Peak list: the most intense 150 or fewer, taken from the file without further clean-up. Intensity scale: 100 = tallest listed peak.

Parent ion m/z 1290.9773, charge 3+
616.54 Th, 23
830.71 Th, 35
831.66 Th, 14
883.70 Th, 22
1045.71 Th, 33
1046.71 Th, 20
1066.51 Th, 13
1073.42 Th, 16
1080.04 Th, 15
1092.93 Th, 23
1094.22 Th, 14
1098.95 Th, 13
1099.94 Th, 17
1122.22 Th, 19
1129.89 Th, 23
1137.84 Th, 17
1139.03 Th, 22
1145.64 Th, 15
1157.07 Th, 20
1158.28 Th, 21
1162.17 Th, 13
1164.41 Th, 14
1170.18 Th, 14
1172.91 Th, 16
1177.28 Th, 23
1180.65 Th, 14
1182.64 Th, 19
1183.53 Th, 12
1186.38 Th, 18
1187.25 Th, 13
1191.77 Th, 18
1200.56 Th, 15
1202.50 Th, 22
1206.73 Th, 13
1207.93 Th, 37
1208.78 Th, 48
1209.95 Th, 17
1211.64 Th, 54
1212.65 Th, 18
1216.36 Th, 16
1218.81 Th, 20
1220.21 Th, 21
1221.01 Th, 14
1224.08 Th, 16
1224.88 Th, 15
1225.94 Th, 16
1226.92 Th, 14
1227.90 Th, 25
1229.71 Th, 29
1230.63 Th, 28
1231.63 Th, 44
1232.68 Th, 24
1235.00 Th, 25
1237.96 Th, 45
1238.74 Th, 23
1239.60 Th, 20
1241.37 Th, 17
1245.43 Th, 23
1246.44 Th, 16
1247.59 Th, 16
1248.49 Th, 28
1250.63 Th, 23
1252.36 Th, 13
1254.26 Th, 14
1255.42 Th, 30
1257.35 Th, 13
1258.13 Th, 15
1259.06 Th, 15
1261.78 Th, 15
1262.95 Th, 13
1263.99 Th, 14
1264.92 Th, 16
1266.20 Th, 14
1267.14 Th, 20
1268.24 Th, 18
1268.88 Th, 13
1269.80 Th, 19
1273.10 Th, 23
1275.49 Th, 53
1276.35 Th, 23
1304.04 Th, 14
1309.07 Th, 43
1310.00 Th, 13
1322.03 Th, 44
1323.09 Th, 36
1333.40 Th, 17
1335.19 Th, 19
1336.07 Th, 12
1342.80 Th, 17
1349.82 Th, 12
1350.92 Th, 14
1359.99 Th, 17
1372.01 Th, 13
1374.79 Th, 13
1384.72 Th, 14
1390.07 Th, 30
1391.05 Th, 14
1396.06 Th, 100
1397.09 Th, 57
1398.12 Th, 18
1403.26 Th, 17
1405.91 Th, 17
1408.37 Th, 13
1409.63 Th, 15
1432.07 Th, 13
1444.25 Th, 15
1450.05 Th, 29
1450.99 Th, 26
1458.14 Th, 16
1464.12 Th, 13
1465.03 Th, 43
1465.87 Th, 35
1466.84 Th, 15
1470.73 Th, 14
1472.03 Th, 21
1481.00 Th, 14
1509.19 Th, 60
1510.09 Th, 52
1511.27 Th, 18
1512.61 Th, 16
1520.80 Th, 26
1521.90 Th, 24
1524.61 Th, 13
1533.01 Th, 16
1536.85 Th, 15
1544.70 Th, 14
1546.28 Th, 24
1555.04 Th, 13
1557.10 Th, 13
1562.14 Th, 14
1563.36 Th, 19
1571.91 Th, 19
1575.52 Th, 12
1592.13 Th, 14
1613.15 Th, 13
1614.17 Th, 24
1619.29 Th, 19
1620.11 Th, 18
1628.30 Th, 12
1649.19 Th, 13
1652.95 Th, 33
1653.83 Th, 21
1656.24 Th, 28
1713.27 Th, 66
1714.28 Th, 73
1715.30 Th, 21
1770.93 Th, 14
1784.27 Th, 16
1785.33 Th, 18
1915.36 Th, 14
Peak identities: 616.54 = y6+ | 830.71 = y8+ | 1092.93 = y10+ | 1207.93 = y11+ | 1309.07 = y12+ | 1396.06 = y13+ | 1509.19 = y14+ | 1656.24 = y15+ | 1713.27 = y16+ | 1784.27 = y17+ | 1915.36 = y18+ | 1129.89 = y22++ | 1275.49 = y24++ | 1137.84 = b11+ | 1208.78 = b12+ | 1322.03 = b13+ | 1450.05 = b14+ | 1613.15 = b15+ | 1390.07 = b27++ | 831.66 = y8+ isotope | 1209.95 = b12+ isotope | 1310.00 = y12+ isotope | 1323.09 = b13+ isotope | 1397.09 = y13+ isotope | 1450.99 = b14+ isotope | 1510.09 = y14+ isotope | 1785.33 = y17+ isotope
Ranking:
- SSTYKPDGTSIAIQYGTGQMAGFLSTDYVTIGDVVVK at M+1 - about even, 40%
- SSTYKPDGTSIAIQYGTGQ[+0.9840]MAGFLSTDYVTIGDVVVK - less likely, 35%
- SSTYKPDGTSIAIQ[+0.9840]YGTGQMAGFLSTDYVTIGDVVVK - less likely, 5%
Precursor neutral mass: 3869.910 Da (M+1 peak)

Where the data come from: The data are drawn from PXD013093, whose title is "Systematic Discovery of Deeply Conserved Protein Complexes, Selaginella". The sample was prepared from Selaginella moellendorffii. Experimental condition: run type: fraction series; material: green tissue; extract: native protein extract, size exclusion chromatography; fraction: SEC fraction 20. Protein digestion was performed with trypsin. Analysis was carried out on Orbitrap Fusion Lumos. The fragment scans are low resolution (about ±0.5 m/z).